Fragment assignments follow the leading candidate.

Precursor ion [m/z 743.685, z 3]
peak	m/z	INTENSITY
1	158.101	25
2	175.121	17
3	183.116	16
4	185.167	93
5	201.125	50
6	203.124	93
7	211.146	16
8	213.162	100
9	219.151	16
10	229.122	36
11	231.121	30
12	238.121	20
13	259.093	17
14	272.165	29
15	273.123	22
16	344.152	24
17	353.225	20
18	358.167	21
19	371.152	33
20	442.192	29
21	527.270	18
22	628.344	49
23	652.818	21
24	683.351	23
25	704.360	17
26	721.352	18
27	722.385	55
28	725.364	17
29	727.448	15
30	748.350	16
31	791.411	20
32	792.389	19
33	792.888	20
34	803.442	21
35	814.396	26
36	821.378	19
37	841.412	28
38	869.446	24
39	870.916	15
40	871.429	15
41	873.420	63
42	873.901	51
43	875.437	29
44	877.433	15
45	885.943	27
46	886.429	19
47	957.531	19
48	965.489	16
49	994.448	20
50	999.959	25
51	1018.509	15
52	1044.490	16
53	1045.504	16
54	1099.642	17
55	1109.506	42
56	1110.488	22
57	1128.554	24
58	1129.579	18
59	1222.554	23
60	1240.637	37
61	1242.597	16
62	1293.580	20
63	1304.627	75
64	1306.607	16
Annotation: {"y8": 994.448, "y10 +ID": 1222.554, "y11 +A": 1293.580, "y14^2+ +FSN": 821.378, "y15^2+ +V": 870.916, "y17^2+ +EE": 999.959, "a2": 203.124}
Plausible peptides: {"MVEEVFSNAIDC(cam)LSDEDKK": "fairly high, 90%"}
Mods: carbamidomethylation on C12 | Formula: C93H149N23O36S2 | Theoretical neutral mass: 2227.9977 Da | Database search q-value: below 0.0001 | Protein's organism: Homo sapiens | Residues whose order the peaks leave open: M1-V2, F6-N8, I10-D11, C12-K19

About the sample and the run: The sample analysed here came from Homo sapiens. The sample: strain: HK-2; material: cells. Proteolysis: trypsin. Instrument: Q Exactive, HCD.